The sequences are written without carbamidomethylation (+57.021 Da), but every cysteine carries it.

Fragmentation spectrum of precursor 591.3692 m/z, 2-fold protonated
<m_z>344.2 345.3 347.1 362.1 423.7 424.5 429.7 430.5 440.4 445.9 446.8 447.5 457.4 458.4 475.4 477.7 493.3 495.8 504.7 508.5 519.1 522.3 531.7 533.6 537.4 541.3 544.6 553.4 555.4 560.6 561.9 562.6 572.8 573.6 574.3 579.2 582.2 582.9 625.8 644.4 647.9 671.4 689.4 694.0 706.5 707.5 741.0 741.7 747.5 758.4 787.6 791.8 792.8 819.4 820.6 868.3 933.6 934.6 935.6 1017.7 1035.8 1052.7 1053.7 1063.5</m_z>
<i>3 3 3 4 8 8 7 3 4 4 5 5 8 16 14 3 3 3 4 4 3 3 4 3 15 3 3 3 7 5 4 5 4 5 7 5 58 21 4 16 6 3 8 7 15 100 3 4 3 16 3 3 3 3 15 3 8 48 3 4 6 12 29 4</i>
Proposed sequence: K[+6.0201]LNIPGELGTK[+6.0201]
Posterior probability: 0.99
Error: +1.7 ppm | Share of listed intensity explained: 50% | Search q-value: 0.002 | Source protein: Probable NADPH:adrenodoxin oxidoreductase, mitochondrial (ARH1, P48360) | Location: 127-137 | Order taken from the database: K1-L2, P5-G6, L8-K11
Annotation: b3-H2O 344.2, b4-H2O 457.4, b4-NH3 458.4, b4 475.4, y5 553.4, b5-NH3 555.4, parent-H2O++ 582.2, y7-H2O 689.4, y7 707.5, b7 758.4, y8 820.6, y9 934.6, y9 iso1 935.6

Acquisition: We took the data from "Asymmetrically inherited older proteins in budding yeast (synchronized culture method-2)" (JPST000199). Sample: Saccharomyces cerevisiae. The sample: run type: fraction series; material: mother cells; time: one synchronized cell cycle from virgin G1 cells; fraction: 22. The proteins were cleaved with trypsin. Acquired on LTQ Orbitrap. Fragments were measured at unit resolution, so match them within 0.5 m/z.